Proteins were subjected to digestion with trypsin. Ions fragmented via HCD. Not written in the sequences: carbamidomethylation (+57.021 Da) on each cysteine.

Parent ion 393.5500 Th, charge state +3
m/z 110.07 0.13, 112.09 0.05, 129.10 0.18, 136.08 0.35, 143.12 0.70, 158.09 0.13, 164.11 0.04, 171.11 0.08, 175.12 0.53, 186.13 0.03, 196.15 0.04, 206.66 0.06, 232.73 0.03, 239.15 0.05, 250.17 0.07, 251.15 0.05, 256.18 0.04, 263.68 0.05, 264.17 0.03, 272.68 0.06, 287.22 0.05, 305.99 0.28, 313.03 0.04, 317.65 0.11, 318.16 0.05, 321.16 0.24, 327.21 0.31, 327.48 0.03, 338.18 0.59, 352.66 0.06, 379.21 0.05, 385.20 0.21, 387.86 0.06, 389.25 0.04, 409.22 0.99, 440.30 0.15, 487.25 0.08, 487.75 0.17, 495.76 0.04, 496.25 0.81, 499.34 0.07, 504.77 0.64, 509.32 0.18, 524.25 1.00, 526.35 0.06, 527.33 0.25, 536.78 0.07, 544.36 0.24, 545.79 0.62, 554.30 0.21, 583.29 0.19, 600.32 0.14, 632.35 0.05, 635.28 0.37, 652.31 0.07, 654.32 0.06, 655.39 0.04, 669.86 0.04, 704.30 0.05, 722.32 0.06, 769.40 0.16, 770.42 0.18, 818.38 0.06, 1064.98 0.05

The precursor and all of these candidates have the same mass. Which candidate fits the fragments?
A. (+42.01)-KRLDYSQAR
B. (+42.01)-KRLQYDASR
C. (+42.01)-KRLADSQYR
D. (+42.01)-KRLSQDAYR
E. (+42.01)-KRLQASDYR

The answer is D, (+42.01)-KRLSQDAYR. Per candidate, the matched b and y ions number 6 for A, 6 for B, 7 for C, 14 for D and 7 for E.

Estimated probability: 0.99
Fragment matches: 112.09 = Imm-R-NH3; 136.08 = Imm-Y; 143.12 = a1; 158.09 = y1-NH3; 164.11 = b2++; 171.11 = b1; 175.12 = y1; 264.17 = b4++; 317.65 = y5-H2O++; 321.16 = y2-NH3; 327.21 = b2; 338.18 = y2; 409.22 = y3; 440.30 = b3; 495.76 = y8-H2O++; 496.25 = y8-NH3++; 499.34 = a4; 504.77 = y8++; 509.32 = b4-H2O; 524.25 = y4; 527.33 = b4; 635.28 = y5-NH3; 652.31 = y5; 655.39 = b5; 722.32 = y6-NH3; 770.42 = b6